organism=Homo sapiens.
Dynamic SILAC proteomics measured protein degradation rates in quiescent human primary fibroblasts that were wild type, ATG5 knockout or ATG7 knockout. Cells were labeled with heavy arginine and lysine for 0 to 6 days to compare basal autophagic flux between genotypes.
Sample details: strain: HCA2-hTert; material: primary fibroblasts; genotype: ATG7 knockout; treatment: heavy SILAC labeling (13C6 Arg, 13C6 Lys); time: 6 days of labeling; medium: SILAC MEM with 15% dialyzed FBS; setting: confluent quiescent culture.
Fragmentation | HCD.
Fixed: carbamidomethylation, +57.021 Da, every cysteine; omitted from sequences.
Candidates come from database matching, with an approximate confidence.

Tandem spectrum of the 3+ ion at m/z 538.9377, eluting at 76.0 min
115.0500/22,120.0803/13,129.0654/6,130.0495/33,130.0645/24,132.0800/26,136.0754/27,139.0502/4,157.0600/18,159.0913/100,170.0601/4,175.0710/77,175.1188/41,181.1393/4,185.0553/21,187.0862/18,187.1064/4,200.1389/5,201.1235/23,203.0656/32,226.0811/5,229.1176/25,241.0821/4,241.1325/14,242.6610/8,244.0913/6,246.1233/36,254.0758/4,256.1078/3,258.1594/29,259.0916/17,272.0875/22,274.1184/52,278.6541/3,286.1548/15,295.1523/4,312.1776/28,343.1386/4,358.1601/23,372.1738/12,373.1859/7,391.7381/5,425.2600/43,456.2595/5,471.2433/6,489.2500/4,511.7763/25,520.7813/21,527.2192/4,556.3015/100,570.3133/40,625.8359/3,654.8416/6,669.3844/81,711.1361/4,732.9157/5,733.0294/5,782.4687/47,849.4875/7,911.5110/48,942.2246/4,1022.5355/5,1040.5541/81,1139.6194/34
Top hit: DSSWVEELLMLHR (almost certain, 99%)
Modified residues: none | Molecular formula: C71H111N19O22S | Calculated monoisotopic mass: 1613.7872 Da | Precursor error: +2.5 ppm | Bond coverage: 10 of 12 | Protein match: Ectonucleotide pyrophosphatase/phosphodiesterase family member 1 (ENPP1, P22413) | Location: 874-886 | Measured neutral mass: 1613.791 Da
Fragment matches: [(159.09, "imm W"), (175.07, "a2"), (175.12, "y1"), (185.06, "b2-H2O"), (201.12, "int(VE-CO)"), (203.07, "b2"), (229.12, "int(VE)"), (241.08, "int(EE-H2O)"), (246.12, "int(SW-CO)"), (256.11, "int(SW-H2O)"), (258.16, "int(WV-CO)"), (259.09, "int(EE)"), (272.09, "b3-H2O"), (274.12, "int(SW)"), (278.65, "y4^2"), (286.15, "int(WV)"), (295.15, "y2-NH3"), (312.18, "y2"), (358.16, "int(VEE)"), (372.17, "int(EEL)"), (373.19, "int(SWV)"), (391.74, "y6^2"), (425.26, "y3"), (456.26, "y7^2"), (471.24, "int(VEEL)"), (511.78, "y8-H2O^2"), (520.78, "y8^2"), (556.30, "y4"), (570.31, "y9^2"), (654.84, "y10-NH3^2"), (669.38, "y5"), (782.47, "y6"), (911.51, "y7"), (1022.54, "y8-H2O"), (1040.55, "y8"), (1139.62, "y9")]